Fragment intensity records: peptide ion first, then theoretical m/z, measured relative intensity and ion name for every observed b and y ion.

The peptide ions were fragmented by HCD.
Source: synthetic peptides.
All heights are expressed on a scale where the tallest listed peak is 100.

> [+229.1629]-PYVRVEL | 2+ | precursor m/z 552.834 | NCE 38
490.286|100 b2
373.232|92 b4^2
487.287|70 b6^2
589.355|57 b3
132.102|20 y1
778.446|17 y6
422.766|16 b5^2
516.314|14 y4
615.382|11 y5
261.145|5 y2

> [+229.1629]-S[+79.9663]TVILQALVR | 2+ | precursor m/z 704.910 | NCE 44
175.119|100 y1
710.369|31 b4
812.535|21 y7
699.451|20 y6
586.367|15 y5
597.285|14 b3
1012.651|14 y9
458.309|13 y4
397.169|11 b1
911.604|11 y8
274.187|10 y2
387.271|9 y3
823.453|9 b5
951.511|3 b6
1022.548|3 b7

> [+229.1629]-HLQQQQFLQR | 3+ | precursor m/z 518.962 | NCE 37
367.229|100 b1
480.313|61 b2
563.330|48 y4
608.372|44 b3
691.389|41 y5
304.690|34 b3^2
175.119|29 y1
819.447|26 y6
416.262|24 y3
368.719|22 b4^2
303.178|18 y2
947.506|16 y7
736.430|15 b4
432.748|10 b5^2
184.118|8 b1^2
496.777|5 b6^2
864.489|5 b5
240.660|3 b2^2
992.547|1 b6
1075.564|1 y8

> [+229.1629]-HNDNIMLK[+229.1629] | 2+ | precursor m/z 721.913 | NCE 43
376.276|100 y1
596.299|83 b3
710.342|76 b4
367.229|68 b1
620.400|53 y3
489.360|51 y2
823.426|33 b5
481.272|25 b2
954.466|20 b6
847.527|17 y5
733.484|13 y4
355.675|9 b4^2
1076.597|9 y7
962.554|5 y6
1067.551|4 b7

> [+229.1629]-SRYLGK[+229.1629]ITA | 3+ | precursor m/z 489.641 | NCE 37
191.103|100 y2
237.155|100 b2^2
718.466|74 y5
582.369|30 b6^2
806.472|30 b5
575.861|26 y8^2
831.550|26 y6
318.687|22 b3^2
661.445|22 y4
416.279|19 y6^2
994.613|19 y7
317.202|15 b1
375.229|15 b4^2
638.911|15 b7^2
403.740|11 b5^2
473.303|11 b2
304.187|7 y3
636.367|7 b3
749.451|7 b4

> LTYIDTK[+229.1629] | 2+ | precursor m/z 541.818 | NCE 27
592.350|100 y3
705.434|37 y4
477.323|31 y2
378.202|19 b3
434.753|18 y5^2
868.498|18 y5
376.276|16 y1
215.139|15 b2
485.276|4 y6^2
491.286|4 b4
606.313|3 b5
969.545|2 y6
353.221|1 y4^2
707.361|1 b6

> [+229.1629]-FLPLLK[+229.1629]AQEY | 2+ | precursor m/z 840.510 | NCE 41
377.239|100 b1
490.323|58 b2
700.460|21 b4
1190.698|21 y8
867.477|13 y5
813.544|12 b5
585.904|11 b6^2
980.561|9 y6
587.375|6 b3
621.423|5 b7^2
685.452|5 b8^2
1303.782|4 y9
1093.646|3 y7
182.081|2 y1
749.974|2 b9^2

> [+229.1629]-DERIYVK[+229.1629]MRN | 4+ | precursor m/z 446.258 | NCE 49
345.197|100 b1
315.674|24 b3^2
474.240|15 b2
420.202|11 y3
453.748|8 b5^2
520.300|8 y6^2
289.162|6 y2
438.768|5 y5^2
133.061|4 y1
372.216|4 b4^2
389.234|4 y4^2
576.842|4 y7^2
503.282|3 b6^2
347.202|2 y6^3
454.943|2 b7^3
479.945|2 y9^3
743.425|2 b4
1005.557|2 b6